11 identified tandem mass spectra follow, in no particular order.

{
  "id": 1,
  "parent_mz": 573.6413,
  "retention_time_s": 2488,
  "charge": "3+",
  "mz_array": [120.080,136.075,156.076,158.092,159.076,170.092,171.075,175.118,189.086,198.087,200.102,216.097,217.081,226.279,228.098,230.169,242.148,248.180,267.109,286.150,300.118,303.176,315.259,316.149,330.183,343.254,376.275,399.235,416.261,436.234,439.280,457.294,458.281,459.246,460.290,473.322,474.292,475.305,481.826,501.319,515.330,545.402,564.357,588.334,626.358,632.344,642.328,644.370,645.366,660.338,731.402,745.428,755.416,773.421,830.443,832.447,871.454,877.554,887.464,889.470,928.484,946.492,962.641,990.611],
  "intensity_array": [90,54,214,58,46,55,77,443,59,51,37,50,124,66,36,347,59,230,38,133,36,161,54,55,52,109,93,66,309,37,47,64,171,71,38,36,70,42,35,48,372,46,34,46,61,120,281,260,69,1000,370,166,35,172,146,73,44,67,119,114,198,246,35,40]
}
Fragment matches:
y1: 175.118
y2: 303.176
y3: 416.261
y4: 515.330
y5: 644.370
y6: 731.402
y7: 832.447
y8: 889.470
y9: 946.492
b1: 343.254
b2: 458.281
b4: 660.338
b5: 773.421
b6: 830.443
b7: 887.464
y1-NH3: 158.092
y2-NH3: 286.150
y3-NH3: 399.235
y5-H2O: 626.358
y8-H2O: 871.454
y8-H2O++: 436.234
y9-H2O: 928.484
b4-H2O: 642.328
b5-H2O: 755.416
a1: 315.259
a4: 632.344
a5: 745.428
GT internal: 159.076
TS-H2O internal: 171.075
TS internal: 189.086
GGT-H2O internal: 198.087
GGT internal: 216.097
SE internal: 217.081
IQ internal: 242.148
DSL internal: 316.149
cleaved tag: 230.169
Leading candidate: [TMT6plex]-LDDSLGGTSEVIQR
P(correct): 99%
Formula: C69[13C]4H124N19[15N]O27
Monoisotopic mass: 1717.9049 Da
Species: Homo sapiens

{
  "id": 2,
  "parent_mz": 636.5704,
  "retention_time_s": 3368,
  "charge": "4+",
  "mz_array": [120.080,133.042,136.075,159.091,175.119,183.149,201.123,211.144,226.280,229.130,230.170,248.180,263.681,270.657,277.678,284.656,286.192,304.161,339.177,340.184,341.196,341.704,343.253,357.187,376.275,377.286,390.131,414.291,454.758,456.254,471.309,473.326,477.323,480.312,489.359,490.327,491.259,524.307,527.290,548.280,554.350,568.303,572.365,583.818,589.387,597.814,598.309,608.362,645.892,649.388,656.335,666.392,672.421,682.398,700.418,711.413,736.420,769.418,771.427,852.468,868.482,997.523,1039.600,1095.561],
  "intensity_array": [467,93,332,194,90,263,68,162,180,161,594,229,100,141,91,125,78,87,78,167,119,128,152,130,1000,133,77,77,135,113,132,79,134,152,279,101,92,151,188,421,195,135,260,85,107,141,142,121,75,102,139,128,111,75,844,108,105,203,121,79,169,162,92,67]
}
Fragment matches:
y1: 376.275
y2: 489.359
y3: 649.388
y4: 736.420
b1: 343.253
b2: 480.312
b3: 666.392
b4: 852.468
b5++: 491.259
b6: 1095.561
b6++: 548.280
b7++: 597.814
imm F: 120.080
imm C(cam): 133.042
imm Y: 136.075
imm W: 159.091
cleaved tag: 230.170
Leading candidate: [TMT6plex]-IHWWENVYGFDMSC[Carbamidomethyl]IK[TMT6plex]
P(correct): 99%
Formula: C113[13C]8H173N25[15N]2O29S2
Monoisotopic mass: 2542.2543 Da
Species: Homo sapiens

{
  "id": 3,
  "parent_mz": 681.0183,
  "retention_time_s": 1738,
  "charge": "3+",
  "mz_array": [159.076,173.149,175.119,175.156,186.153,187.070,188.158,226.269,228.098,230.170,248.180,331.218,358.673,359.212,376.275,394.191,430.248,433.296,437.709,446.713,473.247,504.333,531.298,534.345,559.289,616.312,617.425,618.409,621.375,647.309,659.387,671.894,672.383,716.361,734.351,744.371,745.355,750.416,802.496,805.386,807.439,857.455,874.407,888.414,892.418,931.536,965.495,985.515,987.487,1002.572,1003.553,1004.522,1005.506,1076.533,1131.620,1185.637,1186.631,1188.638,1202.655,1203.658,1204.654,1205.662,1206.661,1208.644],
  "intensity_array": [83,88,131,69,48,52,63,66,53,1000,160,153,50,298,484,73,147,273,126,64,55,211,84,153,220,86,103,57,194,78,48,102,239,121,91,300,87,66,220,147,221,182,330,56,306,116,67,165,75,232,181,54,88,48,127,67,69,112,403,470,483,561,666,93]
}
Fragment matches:
y1: 376.275
y2: 433.296
y3: 534.345
y4: 621.375
y5: 750.416
y6: 807.439
y8: 965.495
b5: 734.351
b6: 805.386
b7: 892.418
b8: 1005.506
b9: 1076.533
y10-H2O: 1131.620
b7-H2O: 874.407
b8-H2O: 987.487
cleaved tag: 230.170
Leading candidate: [TMT6plex]-QDSSSASLASAGESTGK[TMT6plex]
P(correct): 99%
Formula: C77[13C]8H143N21[15N]2O34
Monoisotopic mass: 2040.0377 Da
Species: Homo sapiens

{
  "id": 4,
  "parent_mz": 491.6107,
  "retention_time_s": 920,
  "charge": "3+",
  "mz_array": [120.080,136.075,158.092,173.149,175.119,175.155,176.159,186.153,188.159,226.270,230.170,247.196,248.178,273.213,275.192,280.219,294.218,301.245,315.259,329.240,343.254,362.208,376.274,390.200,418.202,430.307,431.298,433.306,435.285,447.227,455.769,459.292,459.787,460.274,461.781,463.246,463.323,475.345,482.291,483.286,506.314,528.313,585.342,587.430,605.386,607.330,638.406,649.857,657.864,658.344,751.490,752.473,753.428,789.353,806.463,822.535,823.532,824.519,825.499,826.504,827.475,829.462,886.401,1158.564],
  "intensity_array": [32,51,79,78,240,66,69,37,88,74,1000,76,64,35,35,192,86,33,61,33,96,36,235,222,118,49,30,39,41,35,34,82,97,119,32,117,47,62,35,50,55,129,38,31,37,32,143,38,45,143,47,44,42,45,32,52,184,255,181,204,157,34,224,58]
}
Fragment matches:
y1: 175.119
y3: 418.202
y7: 789.353
y8: 886.401
b1: 587.430
b1++: 294.218
b4++: 435.285
b6++: 528.313
b7++: 585.342
b8++: 649.857
y1-NH3: 158.092
cleaved tag: 230.170
Leading candidate: [TMT6plex]-K[TMT6plex]PGQADNER
P(correct): 99%
Formula: C56[13C]8H107N17[15N]2O20
Monoisotopic mass: 1471.8149 Da
Species: Homo sapiens

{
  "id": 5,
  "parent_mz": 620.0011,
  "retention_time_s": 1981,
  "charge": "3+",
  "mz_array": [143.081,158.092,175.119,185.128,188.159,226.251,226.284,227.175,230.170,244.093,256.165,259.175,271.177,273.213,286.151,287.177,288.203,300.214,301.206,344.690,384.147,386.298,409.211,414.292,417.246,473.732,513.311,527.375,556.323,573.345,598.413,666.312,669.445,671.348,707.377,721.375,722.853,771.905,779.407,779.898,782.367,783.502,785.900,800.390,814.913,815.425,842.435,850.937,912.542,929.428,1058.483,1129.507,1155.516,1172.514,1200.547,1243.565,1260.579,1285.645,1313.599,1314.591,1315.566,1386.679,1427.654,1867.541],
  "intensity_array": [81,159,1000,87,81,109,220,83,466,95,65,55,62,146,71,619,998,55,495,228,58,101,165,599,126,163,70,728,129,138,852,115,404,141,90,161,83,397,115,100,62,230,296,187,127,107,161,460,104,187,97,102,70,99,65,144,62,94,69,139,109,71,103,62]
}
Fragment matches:
y1: 175.119
y2: 288.203
y3: 417.246
y4: 573.345
y4++: 287.177
y5++: 344.690
y6++: 409.211
y7++: 473.732
y10: 1260.579
y11++: 666.312
y12++: 722.853
b1: 301.206
b2: 414.292
b3: 527.375
b4: 598.413
b5: 669.445
b6: 783.502
b7: 912.542
b10: 1285.645
b11++: 721.375
b12++: 785.900
b13++: 842.435
y1-NH3: 158.092
y2-NH3: 271.177
y4-NH3: 556.323
y5-NH3: 671.348
y6-NH3: 800.390
y7-NH3: 929.428
y8-NH3: 1058.483
y9-NH3: 1172.514
y10-NH3: 1243.565
y11-H2O: 1313.599
y11-NH3: 1314.591
a1: 273.213
a2: 386.298
AA internal: 143.081
LA internal: 185.128
LL internal: 227.175
NE internal: 244.093
LAA internal: 256.165
RE internal: 286.151
cleaved tag: 230.170
Leading candidate: [TMT6plex]-ALLAANEEEDREIR
P(correct): 99%
Formula: C75[13C]4H133N22[15N]O28
Monoisotopic mass: 1856.9795 Da
Species: Homo sapiens

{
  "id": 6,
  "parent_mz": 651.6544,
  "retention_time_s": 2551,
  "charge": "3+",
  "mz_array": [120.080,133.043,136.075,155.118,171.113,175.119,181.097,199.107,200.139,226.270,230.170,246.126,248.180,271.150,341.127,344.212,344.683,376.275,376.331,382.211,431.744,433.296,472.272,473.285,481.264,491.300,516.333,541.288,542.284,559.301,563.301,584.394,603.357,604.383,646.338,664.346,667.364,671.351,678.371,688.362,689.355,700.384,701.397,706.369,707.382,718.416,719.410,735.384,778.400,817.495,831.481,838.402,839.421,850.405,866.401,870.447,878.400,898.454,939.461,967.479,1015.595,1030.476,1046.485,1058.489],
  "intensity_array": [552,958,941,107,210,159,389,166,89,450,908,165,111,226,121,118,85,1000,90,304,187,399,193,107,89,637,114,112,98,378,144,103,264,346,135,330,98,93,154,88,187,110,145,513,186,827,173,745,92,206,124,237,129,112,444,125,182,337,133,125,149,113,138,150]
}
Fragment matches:
y1: 376.275
y2: 433.296
y4: 667.364
b3: 563.301
b4: 664.346
b5: 735.384
b6: 898.454
b7: 1058.489
y3-CH4SO: 516.333
y6-CH4SO: 831.481
b4-H2O: 646.338
imm F: 120.080
imm C(cam): 133.043
imm Y: 136.075
cleaved tag: 230.170
Leading candidate: [TMT6plex]-GFETAYC[Carbamidomethyl]IDSM[Oxidation]GK[TMT6plex]
P(correct): 99%
Formula: C79[13C]8H135N17[15N]2O27S2
Monoisotopic mass: 1951.9425 Da
Species: Homo sapiens

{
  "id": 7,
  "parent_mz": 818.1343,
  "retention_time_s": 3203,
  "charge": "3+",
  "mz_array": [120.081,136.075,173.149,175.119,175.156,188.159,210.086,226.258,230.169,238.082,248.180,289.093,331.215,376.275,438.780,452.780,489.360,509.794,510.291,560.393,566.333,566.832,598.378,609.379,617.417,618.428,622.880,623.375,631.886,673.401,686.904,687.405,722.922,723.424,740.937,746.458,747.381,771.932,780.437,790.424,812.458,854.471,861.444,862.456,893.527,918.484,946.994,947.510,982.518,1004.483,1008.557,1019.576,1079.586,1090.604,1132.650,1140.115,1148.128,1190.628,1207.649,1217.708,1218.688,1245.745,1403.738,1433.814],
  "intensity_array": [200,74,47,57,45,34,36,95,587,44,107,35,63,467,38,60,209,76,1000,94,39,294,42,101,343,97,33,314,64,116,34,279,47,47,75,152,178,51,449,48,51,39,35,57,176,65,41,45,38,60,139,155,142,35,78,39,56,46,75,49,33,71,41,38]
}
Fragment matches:
y1: 376.275
y2: 489.360
y3: 560.393
y4: 617.417
y5: 746.458
y6: 893.527
y7: 1008.557
y8: 1079.586
y9: 1207.649
y11: 1433.814
b1: 331.215
b4++: 452.780
b5: 1019.576
b5++: 510.291
b6: 1132.650
b6++: 566.832
b7: 1245.745
b7++: 623.375
b8++: 687.405
b9++: 722.922
b10++: 780.437
b12++: 918.484
b13++: 946.994
b14++: 982.518
y9-NH3: 1190.628
prec-NH3+++: 812.458
imm F: 120.081
cleaved tag: 230.169
b9++ M+1: 723.424
Leading candidate: [TMT6plex]-TSK[TMT6plex]EDLLQADFEGALK[TMT6plex]
P(correct): 99%
Formula: C101[13C]12H185N22[15N]3O34
Monoisotopic mass: 2451.3829 Da
Species: Homo sapiens

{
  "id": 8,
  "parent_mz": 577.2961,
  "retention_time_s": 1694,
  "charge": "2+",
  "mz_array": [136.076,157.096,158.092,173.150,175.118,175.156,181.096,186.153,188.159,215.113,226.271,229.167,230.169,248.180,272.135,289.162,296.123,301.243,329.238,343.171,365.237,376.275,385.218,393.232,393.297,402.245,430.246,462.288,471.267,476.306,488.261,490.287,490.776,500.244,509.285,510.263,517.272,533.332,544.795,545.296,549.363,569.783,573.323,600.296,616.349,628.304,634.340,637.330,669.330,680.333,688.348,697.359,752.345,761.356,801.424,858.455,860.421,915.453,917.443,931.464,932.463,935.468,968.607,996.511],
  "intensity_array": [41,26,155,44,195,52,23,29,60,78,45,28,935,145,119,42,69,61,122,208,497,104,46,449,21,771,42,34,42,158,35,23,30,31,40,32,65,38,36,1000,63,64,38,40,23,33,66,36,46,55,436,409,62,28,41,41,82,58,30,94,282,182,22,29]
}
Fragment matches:
y1: 175.118
y3: 289.162
y4: 402.245
y5: 517.272
y7: 761.356
b1: 393.232
b2: 490.287
b4: 752.345
y1-NH3: 158.092
y2-NH3: 215.113
y3-NH3: 272.135
y4-NH3: 385.218
y5-NH3: 500.244
y7-CH4SO: 697.359
b3-CH4SO: 573.323
b4-CH4SO: 688.348
b6-CH4SO: 858.455
a1: 365.237
a2: 462.288
prec-CH4SO++: 545.296
imm Y: 136.076
cleaved tag: 230.169
Leading candidate: [TMT6plex]-YPM[Oxidation]DLGGR
P(correct): 99%
Formula: C47[13C]4H81N12[15N]O15S
Monoisotopic mass: 1152.5800 Da
Species: Homo sapiens

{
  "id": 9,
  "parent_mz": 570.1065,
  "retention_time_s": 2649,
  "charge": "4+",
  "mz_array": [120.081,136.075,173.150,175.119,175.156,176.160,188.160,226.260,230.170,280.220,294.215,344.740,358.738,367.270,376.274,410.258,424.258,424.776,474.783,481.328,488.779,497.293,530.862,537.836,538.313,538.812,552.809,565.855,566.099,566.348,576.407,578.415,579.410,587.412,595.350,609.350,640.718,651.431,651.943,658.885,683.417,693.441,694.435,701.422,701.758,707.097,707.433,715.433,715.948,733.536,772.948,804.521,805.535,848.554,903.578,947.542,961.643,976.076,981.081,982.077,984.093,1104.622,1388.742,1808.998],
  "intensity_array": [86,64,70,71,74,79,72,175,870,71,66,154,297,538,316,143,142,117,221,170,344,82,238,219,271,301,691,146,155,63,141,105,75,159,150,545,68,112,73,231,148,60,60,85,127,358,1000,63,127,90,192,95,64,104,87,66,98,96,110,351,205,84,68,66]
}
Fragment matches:
y1: 376.274
y2: 733.536
y2++: 367.270
y3: 848.554
y3++: 424.776
y4: 961.643
y4++: 481.328
y5++: 530.862
y6++: 587.412
y7++: 651.431
y8++: 715.948
b1++: 294.215
b2++: 358.738
b3++: 424.258
b4++: 488.779
b5: 1104.622
b5++: 552.809
b6++: 609.350
b7++: 658.885
b8++: 715.433
b9++: 772.948
y8-NH3++: 707.433
prec-NH3++++: 565.855
cleaved tag: 230.170
Leading candidate: [TMT6plex]-K[TMT6plex]EMEQLVLDK[TMT6plex]K[TMT6plex]
P(correct): 99%
Formula: C91[13C]16H185N19[15N]4O27S
Monoisotopic mass: 2276.3949 Da
Species: Homo sapiens

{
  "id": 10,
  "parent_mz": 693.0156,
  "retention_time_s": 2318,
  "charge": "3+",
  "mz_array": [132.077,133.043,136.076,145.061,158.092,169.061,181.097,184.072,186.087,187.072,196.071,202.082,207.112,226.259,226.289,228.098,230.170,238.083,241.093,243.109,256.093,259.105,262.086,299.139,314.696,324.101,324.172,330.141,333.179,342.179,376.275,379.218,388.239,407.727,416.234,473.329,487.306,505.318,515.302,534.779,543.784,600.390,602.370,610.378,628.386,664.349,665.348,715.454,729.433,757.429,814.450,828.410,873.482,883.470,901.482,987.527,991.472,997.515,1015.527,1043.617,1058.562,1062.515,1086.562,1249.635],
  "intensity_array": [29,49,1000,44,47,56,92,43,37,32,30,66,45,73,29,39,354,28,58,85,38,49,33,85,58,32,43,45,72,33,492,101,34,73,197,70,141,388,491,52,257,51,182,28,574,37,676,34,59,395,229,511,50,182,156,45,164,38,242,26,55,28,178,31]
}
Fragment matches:
y1: 376.275
y2: 505.318
y3: 665.348
y3++: 333.179
y4: 828.410
y5: 991.472
y6: 1062.515
b2: 416.234
b3: 515.302
b4: 628.386
b5: 757.429
b6: 814.450
b7: 901.482
b8: 1015.527
b9: 1086.562
b10: 1249.635
y3-H2O++: 324.172
b4-H2O: 610.378
b7-H2O: 883.470
b8-H2O: 997.515
a2: 388.239
a3: 487.306
a4: 600.390
a5: 729.433
a7: 873.482
a8: 987.527
a9: 1058.562
GS internal: 145.061
NA-CO internal: 158.092
EG-H2O internal: 169.061
SN-H2O internal: 184.072
NA internal: 186.087
EG internal: 187.072
SN internal: 202.082
GSN-H2O internal: 241.093
GSN internal: 259.105
YC[Carbamidomethyl] internal: 324.101
GSNA internal: 330.141
imm C(cam): 133.043
imm Y: 136.076
cleaved tag: 230.170
Leading candidate: [TMT6plex]-GEVLEGSNAYYC[Carbamidomethyl]EK[TMT6plex]
P(correct): 99%
Formula: C85[13C]8H143N19[15N]2O30S
Monoisotopic mass: 2076.0240 Da
Species: Homo sapiens

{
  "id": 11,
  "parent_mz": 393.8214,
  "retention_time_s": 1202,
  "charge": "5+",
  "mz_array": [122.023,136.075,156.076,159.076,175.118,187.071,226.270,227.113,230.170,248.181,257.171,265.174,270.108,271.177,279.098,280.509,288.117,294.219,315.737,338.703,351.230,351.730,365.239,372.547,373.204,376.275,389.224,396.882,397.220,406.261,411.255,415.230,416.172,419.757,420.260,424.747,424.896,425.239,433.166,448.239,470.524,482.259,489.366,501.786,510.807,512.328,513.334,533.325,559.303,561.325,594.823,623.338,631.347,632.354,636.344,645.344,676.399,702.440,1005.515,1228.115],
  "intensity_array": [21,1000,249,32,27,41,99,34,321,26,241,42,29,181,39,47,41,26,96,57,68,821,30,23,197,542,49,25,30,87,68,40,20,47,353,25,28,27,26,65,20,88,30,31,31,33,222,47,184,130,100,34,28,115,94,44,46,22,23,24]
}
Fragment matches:
y1: 376.275
y2: 513.334
y2++: 257.171
y3: 676.399
y3++: 338.703
y4++: 389.224
y5++: 424.747
y6++: 482.259
b1++: 294.219
b2++: 351.730
b3++: 420.260
b3+++: 280.509
b4++: 501.786
b5++: 559.303
b5+++: 373.204
b6++: 594.823
b6+++: 396.882
b7++: 645.344
b3-H2O++: 411.255
b7-H2O++: 636.344
DA-CO internal: 159.076
DA internal: 187.071
DAT-H2O internal: 270.108
YD internal: 279.098
DAT internal: 288.117
imm Y: 136.075
cleaved tag: 230.170
b6+++ M+1: 397.220
Leading candidate: [TMT6plex]-K[TMT6plex]DHYDATYHK[TMT6plex]
P(correct): 99%
Formula: C81[13C]12H140N19[15N]3O24
Monoisotopic mass: 1964.0724 Da

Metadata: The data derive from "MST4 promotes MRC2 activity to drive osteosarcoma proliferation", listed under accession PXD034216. The sample was obtained from Homo sapiens. Sample conditions: strain: SaOS-2; material: osteosarcoma cells; tmt mix: MST4 overexpression and empty vector control, three replicates each. The protein sample was treated with trypsin for digestion. Acquisition: HCD on Orbitrap Fusion.